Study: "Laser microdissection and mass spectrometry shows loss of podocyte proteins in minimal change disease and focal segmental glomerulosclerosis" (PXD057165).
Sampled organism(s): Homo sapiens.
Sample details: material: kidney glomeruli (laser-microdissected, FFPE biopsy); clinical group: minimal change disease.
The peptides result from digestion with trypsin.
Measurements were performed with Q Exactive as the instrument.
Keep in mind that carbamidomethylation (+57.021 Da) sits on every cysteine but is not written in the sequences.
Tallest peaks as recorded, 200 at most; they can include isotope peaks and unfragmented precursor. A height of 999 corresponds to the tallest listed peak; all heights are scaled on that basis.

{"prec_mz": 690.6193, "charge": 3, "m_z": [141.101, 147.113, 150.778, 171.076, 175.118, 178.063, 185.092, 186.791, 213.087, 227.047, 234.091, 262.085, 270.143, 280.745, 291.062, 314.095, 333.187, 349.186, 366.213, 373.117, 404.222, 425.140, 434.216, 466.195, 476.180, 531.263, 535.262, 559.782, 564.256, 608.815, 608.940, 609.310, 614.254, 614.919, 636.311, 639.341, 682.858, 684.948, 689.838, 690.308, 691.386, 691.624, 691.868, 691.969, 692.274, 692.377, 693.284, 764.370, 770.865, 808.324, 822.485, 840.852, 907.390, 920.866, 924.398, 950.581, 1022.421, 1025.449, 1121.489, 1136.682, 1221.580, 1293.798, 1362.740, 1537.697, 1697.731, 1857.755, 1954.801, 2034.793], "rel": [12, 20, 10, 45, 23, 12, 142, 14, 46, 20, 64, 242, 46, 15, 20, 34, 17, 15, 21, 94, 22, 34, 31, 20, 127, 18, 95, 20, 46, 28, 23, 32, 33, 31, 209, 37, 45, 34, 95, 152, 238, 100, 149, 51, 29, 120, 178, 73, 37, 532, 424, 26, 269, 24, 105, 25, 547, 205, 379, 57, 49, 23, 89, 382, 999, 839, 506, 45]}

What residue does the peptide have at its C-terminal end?
R (arginine).

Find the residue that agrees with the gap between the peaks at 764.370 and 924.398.
The two peaks differ by 160.028; this matches cysteine (C) with carbamidomethylation, residue mass 160.031.

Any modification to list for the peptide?
No, none to report.

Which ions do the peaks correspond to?
y1 +R	175.118
y3 +VC	434.216
y4 +T	535.262
y5 +T	636.311
y6 +Q	764.370
y7 +C	924.398
y8 +T	1025.449
y10 +PV	1221.580
y12 +CR	1537.697
y13 +C	1697.731
y14 +C	1857.755
y15 +P	1954.801
b2 +DP	213.087
b3 +C	373.117
b6^2+ +CCR	425.140
y13-NH3^2+	840.852
y14-NH3^2+	920.866
a2	185.092
p-NH3^3+	684.948
internal-TC-CO	234.091
internal-TC	262.085

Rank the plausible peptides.
DPCCCRPVTCQTTVCR
Certainty: 0.99
Not ruled out: none close

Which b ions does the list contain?
b2, b3 and b6.

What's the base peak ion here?
m/z 1697.731: y13, the last 13 residues (CCRPVTCQTTVCR), charge 1+.

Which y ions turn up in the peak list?
y1, y3, y4, y5, y6, y7, y8, y10, y12, y13, y14 and y15.